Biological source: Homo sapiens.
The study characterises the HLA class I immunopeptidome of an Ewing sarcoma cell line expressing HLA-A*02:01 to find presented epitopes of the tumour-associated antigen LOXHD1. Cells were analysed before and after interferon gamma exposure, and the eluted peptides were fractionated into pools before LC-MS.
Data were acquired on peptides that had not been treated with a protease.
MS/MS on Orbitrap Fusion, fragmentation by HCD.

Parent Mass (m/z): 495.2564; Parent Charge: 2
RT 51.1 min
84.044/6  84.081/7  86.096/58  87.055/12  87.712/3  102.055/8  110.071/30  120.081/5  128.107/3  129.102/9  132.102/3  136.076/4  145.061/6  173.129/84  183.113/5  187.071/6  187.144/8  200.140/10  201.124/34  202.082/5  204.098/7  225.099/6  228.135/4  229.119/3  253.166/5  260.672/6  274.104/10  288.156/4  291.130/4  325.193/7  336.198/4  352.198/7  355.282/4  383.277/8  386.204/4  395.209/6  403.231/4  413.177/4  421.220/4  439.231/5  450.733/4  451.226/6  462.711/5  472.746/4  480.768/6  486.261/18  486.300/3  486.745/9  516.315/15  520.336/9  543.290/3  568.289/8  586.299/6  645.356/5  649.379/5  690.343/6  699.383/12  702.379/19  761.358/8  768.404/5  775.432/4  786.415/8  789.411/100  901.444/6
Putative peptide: TLHSFISNA
Probability correct: 99%
Runners-up: n/a
Modified residues: none
Chemical formula: C44H68N12O14
Theoretical neutral mass: 988.4978 Da
Cleavages seen: 6 of 8
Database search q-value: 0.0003
Protein match: Cytoplasmic dynein 1 heavy chain 1 (DYNC1H1, Q14204)
Location: 148-156
Protein's organism: Homo sapiens
Assignments: 204.098 y2; 291.130 y3; 352.198 b3; 439.231 b4; 586.299 b5; 699.383 b6; 786.415 b7; 450.733 b8(2+); 187.071 y2-NH3; 274.104 y3-NH3; 386.204 y4-H2O; 421.220 b4-H2O; 568.289 b5-H2O; 768.404 b7-H2O; 187.144 a2; 486.745 parent-NH3(2+); 86.096 immonium L/I; 87.055 immonium N; 110.071 immonium H; 120.081 immonium F
Probable second peptide in the scan: SLSGELREV (2+), giving 201.124 b2; 288.156 b3; 403.231 y3; 516.315 y4; 645.356 y5; 702.379 y6; 789.411 y7